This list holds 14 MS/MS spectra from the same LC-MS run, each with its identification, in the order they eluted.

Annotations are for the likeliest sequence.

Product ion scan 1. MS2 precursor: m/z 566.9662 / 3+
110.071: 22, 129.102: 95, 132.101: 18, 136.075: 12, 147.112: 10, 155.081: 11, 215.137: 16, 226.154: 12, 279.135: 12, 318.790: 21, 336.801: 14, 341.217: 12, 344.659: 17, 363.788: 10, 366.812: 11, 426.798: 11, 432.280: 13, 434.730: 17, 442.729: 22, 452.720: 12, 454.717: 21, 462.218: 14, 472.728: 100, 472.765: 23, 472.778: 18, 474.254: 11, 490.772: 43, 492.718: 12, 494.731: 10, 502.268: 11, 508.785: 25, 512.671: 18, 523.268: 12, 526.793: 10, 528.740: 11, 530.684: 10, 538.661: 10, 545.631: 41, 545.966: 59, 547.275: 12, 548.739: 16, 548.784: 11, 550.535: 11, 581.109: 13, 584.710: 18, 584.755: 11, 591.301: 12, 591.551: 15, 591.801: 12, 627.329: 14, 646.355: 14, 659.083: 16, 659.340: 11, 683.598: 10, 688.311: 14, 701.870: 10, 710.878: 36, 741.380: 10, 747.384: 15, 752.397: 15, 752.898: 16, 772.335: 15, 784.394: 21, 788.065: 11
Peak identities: y1 at 132.101 | y2 at 279.135 | b7++ at 432.280 | b11++ at 646.355 | b12++ at 710.878 | b13++ at 784.394 | y2-CH4SO at 215.137 | y7-CH4SO at 772.335 | b12-H2O++ at 701.870 | parent-CH4SO+++ at 545.631 | imm H at 110.071 | parent-CH4SO+++ isotope at 545.966
Putative peptide: VRHLKTKPSDEEM(+15.99)L
Posterior probability: 90%
Next best: none

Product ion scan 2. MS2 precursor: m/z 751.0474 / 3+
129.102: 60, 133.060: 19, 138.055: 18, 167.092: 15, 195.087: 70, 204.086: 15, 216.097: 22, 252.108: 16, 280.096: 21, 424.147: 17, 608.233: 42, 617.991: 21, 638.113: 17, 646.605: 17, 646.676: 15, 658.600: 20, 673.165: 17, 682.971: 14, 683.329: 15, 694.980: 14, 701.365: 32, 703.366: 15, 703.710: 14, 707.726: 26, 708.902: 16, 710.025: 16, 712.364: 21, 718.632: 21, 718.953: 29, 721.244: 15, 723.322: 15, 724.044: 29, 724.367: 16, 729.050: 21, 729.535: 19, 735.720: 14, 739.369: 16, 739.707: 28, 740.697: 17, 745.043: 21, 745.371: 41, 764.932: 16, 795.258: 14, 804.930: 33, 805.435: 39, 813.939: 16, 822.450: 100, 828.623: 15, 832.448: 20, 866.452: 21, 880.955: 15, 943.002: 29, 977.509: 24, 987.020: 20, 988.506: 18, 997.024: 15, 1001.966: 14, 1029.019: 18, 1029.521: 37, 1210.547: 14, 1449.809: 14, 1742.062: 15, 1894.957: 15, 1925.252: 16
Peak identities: y1 at 133.060 | y2 at 280.096 | y4 at 424.147 | y6 at 608.233 | y19++ at 1029.019 | b2 at 195.087 | b3 at 252.108 | b14++ at 764.932 | b15++ at 822.450 | b18++ at 943.002 | y2-CH4SO at 216.097 | y19-CH4SO++ at 997.024 | b15-NH3++ at 813.939 | b19-H2O++ at 977.509 | a2 at 167.092 | parent-H2O+++ at 745.043 | parent-NH3+++ at 745.371 | y19++ isotope at 1029.521
Putative peptide: GHGPGEQQKRKIVLDPSGSM(+15.99)N
Posterior probability: 90%
Next best: none

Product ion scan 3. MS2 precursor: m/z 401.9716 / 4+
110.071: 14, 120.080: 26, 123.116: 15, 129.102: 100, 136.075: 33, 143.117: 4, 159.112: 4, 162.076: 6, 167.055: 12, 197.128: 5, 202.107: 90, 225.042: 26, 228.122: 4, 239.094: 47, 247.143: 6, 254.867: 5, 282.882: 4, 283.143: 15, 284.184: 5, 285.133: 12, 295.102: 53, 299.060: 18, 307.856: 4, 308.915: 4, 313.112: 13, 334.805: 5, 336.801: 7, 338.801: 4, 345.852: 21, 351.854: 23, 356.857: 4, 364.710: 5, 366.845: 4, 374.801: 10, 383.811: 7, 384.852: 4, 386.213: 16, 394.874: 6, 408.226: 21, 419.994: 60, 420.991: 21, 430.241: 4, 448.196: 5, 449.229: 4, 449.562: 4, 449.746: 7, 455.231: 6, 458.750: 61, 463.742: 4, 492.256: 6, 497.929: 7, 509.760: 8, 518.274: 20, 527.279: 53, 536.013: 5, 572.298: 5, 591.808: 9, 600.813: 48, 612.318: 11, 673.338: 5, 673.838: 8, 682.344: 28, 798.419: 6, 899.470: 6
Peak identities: y4 at 386.213 | y7++ at 364.710 | y8++ at 408.226 | y9++ at 458.750 | y10++ at 527.279 | y10+++ at 351.854 | y11++ at 600.813 | y12++ at 682.344 | y12+++ at 455.231 | y13+++ at 497.929 | y6-NH3 at 612.318 | y8-NH3 at 798.419 | y9-NH3 at 899.470 | y9-H2O++ at 449.746 | y10-H2O++ at 518.274 | y11-H2O++ at 591.808 | y12-H2O++ at 673.338 | y12-NH3++ at 673.838 | int SVSR at 430.241 | int YFH at 448.196 | imm H at 110.071 | imm F at 120.080 | imm Y at 136.075
Putative peptide: LKYFHTSVSRPGRG
Posterior probability: 99%
Next best: none

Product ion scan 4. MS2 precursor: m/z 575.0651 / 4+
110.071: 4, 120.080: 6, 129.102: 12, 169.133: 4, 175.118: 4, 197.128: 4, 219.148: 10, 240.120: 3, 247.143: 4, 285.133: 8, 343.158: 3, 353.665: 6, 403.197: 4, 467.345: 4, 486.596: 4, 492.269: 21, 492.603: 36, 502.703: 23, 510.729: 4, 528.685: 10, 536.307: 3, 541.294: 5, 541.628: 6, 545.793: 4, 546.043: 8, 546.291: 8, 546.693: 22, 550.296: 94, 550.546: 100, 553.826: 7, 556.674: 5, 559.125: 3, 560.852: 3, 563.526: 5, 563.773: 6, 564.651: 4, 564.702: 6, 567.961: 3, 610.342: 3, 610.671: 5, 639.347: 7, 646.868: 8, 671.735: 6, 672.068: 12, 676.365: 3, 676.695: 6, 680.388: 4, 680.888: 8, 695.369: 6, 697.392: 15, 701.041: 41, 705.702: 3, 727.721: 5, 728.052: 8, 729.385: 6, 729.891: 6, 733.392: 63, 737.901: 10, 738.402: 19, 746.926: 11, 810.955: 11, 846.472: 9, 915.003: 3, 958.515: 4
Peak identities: y1 at 175.118 | y10++ at 553.826 | y11++ at 646.868 | y12++ at 697.392 | y13++ at 746.926 | y14++ at 810.955 | y15++ at 846.472 | y15+++ at 564.651 | y16++ at 915.003 | y16+++ at 610.342 | y17++ at 958.515 | y17+++ at 639.347 | y19+++ at 701.041 | y20+++ at 733.392 | y20++++ at 550.296 | b2 at 197.128 | b8++ at 403.197 | a2 at 169.133 | imm H at 110.071 | y20++++ isotope at 550.546 | y16+++ isotope at 610.671
Putative peptide: VPGQSHAQVTWHKRGGSLPVR
Posterior probability: 99%
Next best: none

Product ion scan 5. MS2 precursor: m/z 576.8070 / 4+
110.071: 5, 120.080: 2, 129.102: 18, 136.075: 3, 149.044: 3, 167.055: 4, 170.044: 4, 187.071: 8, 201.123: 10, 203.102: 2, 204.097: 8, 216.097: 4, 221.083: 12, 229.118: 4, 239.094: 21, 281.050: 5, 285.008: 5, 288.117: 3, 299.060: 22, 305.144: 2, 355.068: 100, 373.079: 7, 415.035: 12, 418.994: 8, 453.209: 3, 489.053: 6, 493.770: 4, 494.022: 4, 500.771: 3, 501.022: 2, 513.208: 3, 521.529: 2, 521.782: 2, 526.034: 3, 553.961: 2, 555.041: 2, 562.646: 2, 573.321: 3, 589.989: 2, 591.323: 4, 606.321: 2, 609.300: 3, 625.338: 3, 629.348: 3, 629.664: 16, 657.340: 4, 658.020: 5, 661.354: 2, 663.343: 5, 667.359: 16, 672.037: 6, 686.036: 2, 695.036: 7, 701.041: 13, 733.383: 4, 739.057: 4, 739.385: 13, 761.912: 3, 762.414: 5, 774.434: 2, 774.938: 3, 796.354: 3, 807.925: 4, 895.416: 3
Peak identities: y2 at 204.097 | y3 at 305.144 | b2 at 229.118 | b4 at 453.209 | b8 at 796.354 | b9 at 895.416 | b12++ at 609.300 | b19+++ at 629.664 | b20+++ at 667.359 | b21+++ at 701.041 | b22+++ at 739.057 | y2-NH3 at 187.071 | y3-NH3 at 288.117 | a2 at 201.123 | int GSA at 216.097 | imm H at 110.071
Putative peptide: DLSHGSAQVKGHGKKVADALTNA
Posterior probability: 90%
Next best: none

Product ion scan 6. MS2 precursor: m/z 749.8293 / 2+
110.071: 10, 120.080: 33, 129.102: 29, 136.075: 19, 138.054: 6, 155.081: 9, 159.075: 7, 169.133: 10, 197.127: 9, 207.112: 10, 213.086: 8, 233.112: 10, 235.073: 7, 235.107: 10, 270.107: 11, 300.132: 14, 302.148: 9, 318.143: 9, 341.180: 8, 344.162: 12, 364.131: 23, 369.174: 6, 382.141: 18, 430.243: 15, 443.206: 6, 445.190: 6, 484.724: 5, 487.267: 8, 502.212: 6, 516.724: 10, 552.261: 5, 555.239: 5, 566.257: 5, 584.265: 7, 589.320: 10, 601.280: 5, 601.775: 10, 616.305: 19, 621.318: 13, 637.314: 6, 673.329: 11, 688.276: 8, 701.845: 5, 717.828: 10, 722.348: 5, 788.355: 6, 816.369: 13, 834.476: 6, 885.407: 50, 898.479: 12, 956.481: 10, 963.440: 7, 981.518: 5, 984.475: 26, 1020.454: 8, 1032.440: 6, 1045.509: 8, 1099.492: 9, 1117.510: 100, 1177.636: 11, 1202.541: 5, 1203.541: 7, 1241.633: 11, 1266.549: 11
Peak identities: y2 at 233.112 | y4 at 445.190 | y5 at 502.212 | y7 at 688.276 | y8 at 816.369 | y9 at 963.440 | y10 at 1020.454 | y11 at 1117.510 | b2 at 235.107 | b3 at 382.141 | b12 at 1266.549 | y11-H2O at 1099.492 | b3-CH4SO at 318.143 | b3-H2O at 364.131 | b12-CH4SO at 1202.541 | a2 at 207.112 | parent-CH4SO++ at 717.828 | int GPD at 270.107 | int PGF at 302.148 | int GPDV at 369.174 | int PGFK at 430.243 | int PGFKG at 487.267 | int PGFKGE at 616.305 | imm F at 120.080 | b12-CH4SO isotope at 1203.541
Putative peptide: FSM(+15.99)PGFKGEGPDVD
Posterior probability: 99%
Next best: none

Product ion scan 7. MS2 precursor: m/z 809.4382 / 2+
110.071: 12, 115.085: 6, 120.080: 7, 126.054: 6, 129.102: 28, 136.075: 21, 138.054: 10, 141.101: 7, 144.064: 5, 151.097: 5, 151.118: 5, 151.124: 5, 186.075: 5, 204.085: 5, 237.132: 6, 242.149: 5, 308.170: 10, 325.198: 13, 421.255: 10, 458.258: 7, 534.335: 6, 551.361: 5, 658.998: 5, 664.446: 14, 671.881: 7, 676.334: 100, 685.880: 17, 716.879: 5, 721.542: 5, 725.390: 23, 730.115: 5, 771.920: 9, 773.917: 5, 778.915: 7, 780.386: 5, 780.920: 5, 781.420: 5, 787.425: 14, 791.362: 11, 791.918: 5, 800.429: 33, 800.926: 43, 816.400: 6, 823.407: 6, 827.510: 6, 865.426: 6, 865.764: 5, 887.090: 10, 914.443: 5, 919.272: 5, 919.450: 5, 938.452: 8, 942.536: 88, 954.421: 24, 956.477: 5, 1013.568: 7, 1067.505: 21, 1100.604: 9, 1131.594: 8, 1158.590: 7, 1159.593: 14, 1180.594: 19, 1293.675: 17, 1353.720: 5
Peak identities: y7 at 676.334 | y8 at 791.362 | y9 at 954.421 | y10 at 1067.505 | y11 at 1180.594 | y12 at 1293.675 | y13++ at 725.390 | y14++ at 773.917 | b3 at 325.198 | b5 at 551.361 | b6 at 664.446 | b7 at 827.510 | b8 at 942.536 | b9 at 1013.568 | b10 at 1100.604 | b12++ at 685.880 | b14++ at 771.920 | y13-NH3++ at 716.879 | b3-NH3 at 308.170 | b4-NH3 at 421.255 | b5-NH3 at 534.335 | b12-NH3 at 1353.720 | a2 at 141.101 | parent-H2O++ at 800.429 | parent-NH3++ at 800.926 | imm Y at 136.075
Putative peptide: APRLLIYDASNRATG
Posterior probability: 99%
Next best: none

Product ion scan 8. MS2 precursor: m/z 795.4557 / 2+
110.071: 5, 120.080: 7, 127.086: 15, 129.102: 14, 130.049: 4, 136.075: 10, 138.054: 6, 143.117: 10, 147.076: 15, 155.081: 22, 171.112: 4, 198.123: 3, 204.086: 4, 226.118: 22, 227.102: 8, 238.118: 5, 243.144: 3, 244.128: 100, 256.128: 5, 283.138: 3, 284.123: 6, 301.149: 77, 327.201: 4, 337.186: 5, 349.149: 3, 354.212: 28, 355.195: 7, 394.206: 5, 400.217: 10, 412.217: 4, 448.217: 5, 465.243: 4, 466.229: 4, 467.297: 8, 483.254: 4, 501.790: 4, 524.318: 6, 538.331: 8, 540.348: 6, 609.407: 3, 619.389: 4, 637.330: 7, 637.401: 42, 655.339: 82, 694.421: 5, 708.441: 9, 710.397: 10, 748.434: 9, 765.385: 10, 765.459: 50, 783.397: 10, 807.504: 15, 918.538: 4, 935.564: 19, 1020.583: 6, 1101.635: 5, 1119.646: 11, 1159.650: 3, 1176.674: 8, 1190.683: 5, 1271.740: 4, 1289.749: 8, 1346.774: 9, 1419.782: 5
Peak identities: y1 at 147.076 | y2 at 244.128 | y3 at 301.149 | y4 at 400.217 | y7 at 655.339 | y8 at 783.397 | y14 at 1419.782 | y14++ at 710.397 | b2 at 171.112 | b5 at 524.318 | b6 at 637.401 | b7 at 708.441 | b8 at 807.504 | b9 at 935.564 | b12 at 1190.683 | b13 at 1289.749 | b14 at 1346.774 | y1-NH3 at 130.049 | y2-H2O at 226.118 | y2-NH3 at 227.102 | y3-H2O at 283.138 | y3-NH3 at 284.123 | y5-H2O at 483.254 | y7-H2O at 637.330 | y8-H2O at 765.385 | y12-H2O at 1176.674 | b6-H2O at 619.389 | b9-NH3 at 918.538 | b13-H2O at 1271.740 | a2 at 143.117 | a6 at 609.407 | int PG-CO at 127.086 | int PG at 155.081 | int PGT-H2O at 238.118 | int PGT at 256.128 | int PQK at 354.212 | int PGTV at 355.195 | int PGTVG at 412.217 | int IPQK at 467.297 | int PQKIA at 538.331
Putative peptide: GIPQKIAVQPGTVGPQ
Posterior probability: 99%
Next best: none

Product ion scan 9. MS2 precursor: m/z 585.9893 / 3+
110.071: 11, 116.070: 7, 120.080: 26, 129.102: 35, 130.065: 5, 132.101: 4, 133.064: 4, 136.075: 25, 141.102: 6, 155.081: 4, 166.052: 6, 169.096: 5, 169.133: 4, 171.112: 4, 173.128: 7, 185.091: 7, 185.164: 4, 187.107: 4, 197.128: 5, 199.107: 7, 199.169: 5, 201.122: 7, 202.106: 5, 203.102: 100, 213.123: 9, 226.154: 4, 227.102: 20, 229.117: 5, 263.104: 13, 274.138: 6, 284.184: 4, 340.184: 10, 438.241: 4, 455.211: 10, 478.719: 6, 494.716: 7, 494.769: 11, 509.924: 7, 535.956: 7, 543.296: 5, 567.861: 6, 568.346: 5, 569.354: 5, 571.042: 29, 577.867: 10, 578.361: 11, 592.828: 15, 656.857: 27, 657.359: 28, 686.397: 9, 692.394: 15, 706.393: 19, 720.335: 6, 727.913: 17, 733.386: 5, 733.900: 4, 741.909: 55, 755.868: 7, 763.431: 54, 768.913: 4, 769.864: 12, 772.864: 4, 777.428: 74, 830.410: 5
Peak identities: y2 at 203.102 | y3 at 274.138 | b8++ at 494.769 | b9++ at 543.296 | b10++ at 592.828 | b11++ at 656.857 | b12++ at 706.393 | b13++ at 741.909 | b14++ at 777.428 | y2-H2O at 185.091 | b14-NH3++ at 768.913 | int AP-CO at 141.102 | int AP at 169.096 | int PV-CO at 169.133 | int GI at 171.112 | int PV at 197.128 | imm Y at 136.075 | b11++ isotope at 657.359
Putative peptide: NRGIYLRDPVQVAAPS
Posterior probability: 90%
Next best: none

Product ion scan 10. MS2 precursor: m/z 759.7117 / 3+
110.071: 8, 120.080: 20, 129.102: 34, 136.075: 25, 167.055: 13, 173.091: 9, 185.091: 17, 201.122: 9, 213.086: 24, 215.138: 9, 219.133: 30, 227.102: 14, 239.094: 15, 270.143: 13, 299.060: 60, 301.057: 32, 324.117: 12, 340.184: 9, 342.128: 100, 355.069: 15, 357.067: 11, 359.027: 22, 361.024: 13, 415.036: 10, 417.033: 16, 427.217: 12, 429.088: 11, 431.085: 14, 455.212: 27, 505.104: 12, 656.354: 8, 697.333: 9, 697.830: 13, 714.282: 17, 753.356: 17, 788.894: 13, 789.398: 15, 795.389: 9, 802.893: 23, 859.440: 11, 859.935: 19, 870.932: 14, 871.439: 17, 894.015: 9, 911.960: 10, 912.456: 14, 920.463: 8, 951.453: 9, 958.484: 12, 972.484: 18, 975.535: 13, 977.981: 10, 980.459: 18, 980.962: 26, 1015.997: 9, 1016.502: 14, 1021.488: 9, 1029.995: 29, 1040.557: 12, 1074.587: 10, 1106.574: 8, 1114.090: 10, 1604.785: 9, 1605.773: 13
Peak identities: y2 at 219.133 | y10 at 1074.587 | y16++ at 911.960 | b2 at 213.086 | b3 at 342.128 | b4 at 455.212 | b7 at 795.389 | b17++ at 980.459 | b18++ at 1029.995 | y2-H2O at 201.122 | b3-H2O at 324.117 | b18-NH3++ at 1021.488 | a2 at 185.091 | a4 at 427.217 | int PEL at 340.184 | imm F at 120.080 | y16++ isotope at 912.456 | b17++ isotope at 980.962
Putative peptide: DPELPDKNM(+15.99)FTINRNTGVIS
Posterior probability: 90%
Next best: none

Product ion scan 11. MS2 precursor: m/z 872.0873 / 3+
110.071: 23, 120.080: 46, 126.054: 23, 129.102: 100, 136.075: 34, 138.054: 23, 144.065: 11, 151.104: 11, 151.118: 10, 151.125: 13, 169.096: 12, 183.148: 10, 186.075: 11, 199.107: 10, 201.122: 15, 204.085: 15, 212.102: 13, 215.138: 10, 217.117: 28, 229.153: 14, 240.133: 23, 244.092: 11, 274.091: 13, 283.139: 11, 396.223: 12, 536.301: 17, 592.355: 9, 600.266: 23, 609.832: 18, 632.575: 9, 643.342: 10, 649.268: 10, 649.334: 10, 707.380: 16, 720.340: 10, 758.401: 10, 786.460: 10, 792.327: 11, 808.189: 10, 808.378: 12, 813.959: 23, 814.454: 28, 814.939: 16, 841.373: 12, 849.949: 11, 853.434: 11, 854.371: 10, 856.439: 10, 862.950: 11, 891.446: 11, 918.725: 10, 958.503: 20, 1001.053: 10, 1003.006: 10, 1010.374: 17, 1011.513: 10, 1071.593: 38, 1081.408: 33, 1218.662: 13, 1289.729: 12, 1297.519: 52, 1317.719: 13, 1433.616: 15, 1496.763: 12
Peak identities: y2 at 217.117 | y12 at 1297.519 | y12++ at 649.268 | b6 at 707.380 | b9 at 958.503 | b10 at 1071.593 | b10++ at 536.301 | b11 at 1218.662 | b11++ at 609.832 | b12 at 1317.719 | y2-H2O at 199.107 | a12 at 1289.729 | int PQRPI at 592.355 | imm H at 110.071 | imm F at 120.080 | imm Y at 136.075
Putative peptide: DPQRPIPPGLFVPECDAHGHYAPT
Posterior probability: 90%
Next best: none

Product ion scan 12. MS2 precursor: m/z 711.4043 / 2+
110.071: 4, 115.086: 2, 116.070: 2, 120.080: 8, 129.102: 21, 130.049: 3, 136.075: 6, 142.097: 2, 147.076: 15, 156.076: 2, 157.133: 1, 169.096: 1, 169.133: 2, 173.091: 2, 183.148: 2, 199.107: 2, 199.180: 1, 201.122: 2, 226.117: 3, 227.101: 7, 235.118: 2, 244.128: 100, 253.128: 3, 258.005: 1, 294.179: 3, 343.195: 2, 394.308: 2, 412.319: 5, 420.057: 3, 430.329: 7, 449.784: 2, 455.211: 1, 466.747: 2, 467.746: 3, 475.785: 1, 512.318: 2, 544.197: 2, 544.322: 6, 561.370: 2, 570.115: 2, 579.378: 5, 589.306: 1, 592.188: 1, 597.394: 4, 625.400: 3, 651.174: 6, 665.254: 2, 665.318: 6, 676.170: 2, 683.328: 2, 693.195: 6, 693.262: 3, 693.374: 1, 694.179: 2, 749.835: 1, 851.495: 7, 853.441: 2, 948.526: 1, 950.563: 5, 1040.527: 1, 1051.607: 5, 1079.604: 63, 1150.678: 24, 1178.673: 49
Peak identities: y1 at 147.076 | y2 at 244.128 | y3 at 343.195 | b4 at 512.318 | b5 at 625.400 | b7 at 851.495 | b8 at 950.563 | b8++ at 475.785 | b9 at 1079.604 | b10 at 1178.673 | y1-NH3 at 130.049 | y2-H2O at 226.117 | y2-NH3 at 227.101 | y4-NH3 at 455.211 | y6-NH3 at 683.328 | y10-H2O++ at 589.306 | a2 at 199.180 | a9 at 1051.607 | a10 at 1150.678
Putative peptide: LLERLPEVEVPQ
Posterior probability: 99%
Next best: none

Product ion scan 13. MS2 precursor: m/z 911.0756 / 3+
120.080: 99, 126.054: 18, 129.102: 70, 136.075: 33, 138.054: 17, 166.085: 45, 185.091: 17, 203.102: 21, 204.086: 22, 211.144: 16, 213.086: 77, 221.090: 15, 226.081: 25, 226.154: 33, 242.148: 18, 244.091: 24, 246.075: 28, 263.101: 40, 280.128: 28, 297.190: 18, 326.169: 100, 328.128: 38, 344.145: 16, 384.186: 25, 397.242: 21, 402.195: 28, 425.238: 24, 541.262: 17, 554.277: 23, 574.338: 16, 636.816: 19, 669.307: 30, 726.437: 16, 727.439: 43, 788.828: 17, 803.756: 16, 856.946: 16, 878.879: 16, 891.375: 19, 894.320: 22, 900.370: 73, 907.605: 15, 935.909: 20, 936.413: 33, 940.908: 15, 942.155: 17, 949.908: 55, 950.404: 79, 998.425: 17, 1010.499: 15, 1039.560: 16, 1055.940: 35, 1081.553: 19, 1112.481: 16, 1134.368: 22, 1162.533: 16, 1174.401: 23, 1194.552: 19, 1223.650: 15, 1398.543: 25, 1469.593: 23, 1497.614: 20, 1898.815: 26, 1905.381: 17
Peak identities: y1 at 166.085 | y2 at 280.128 | y10 at 1162.533 | b4 at 402.195 | b10 at 1081.553 | b16++ at 900.370 | b17 at 1898.815 | b17++ at 949.908 | b18++ at 998.425 | b19++ at 1055.940 | b20++ at 1112.481 | y2-NH3 at 263.101 | b4-H2O at 384.186 | b16-H2O++ at 891.375 | b17-H2O++ at 940.908 | int KAP at 297.190 | int PDL at 326.169 | int DID at 344.145 | int VPDL at 425.238 | int PDLVE at 554.277 | imm F at 120.080 | b17++ isotope at 950.404
Putative peptide: DSKAPKPEDIDEEDDDVPDLVENF
Posterior probability: 90%
Next best: none

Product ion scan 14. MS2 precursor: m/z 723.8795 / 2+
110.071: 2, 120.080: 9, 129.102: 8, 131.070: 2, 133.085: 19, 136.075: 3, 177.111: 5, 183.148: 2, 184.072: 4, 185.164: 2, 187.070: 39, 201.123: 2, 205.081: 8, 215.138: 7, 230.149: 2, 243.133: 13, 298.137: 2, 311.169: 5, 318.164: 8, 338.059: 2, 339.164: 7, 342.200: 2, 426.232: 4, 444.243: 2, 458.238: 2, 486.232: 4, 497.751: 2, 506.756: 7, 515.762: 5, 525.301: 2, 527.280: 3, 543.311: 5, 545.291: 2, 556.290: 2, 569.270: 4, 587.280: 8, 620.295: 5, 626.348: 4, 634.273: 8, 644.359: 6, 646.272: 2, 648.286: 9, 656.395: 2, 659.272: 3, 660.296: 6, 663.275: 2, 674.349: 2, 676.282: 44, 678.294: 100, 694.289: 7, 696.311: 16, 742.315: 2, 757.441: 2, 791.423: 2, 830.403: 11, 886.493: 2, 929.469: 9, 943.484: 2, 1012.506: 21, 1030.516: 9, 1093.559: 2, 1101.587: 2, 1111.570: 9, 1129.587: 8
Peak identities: y2 at 205.081 | y3 at 318.164 | b3 at 339.164 | b4 at 486.232 | b5 at 587.280 | b7 at 830.403 | b8 at 929.469 | b9 at 1030.516 | b9++ at 515.762 | b10 at 1129.587 | y2-H2O at 187.070 | b5-H2O at 569.270 | b9-H2O at 1012.506 | b9-H2O++ at 506.756 | b10-H2O at 1111.570 | b10-H2O++ at 556.290 | a3 at 311.169 | a4 at 458.238 | a10 at 1101.587 | int VIE at 342.200 | int TKDV at 444.243 | imm F at 120.080
Putative peptide: (-17.03)-QNLFTKDVTVIEG
Posterior probability: 99%
Next best: none

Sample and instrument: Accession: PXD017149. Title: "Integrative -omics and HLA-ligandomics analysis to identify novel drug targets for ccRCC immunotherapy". The sample originates from Homo sapiens. Conditions of this sample: material: tumor tissue; clinical group: clear cell renal cell carcinoma; extract: HLA class II peptides (Tü39 and L243 immunoprecipitation). Sample preparation did not include digestion with a protease. Acquired on LTQ Orbitrap with HCD.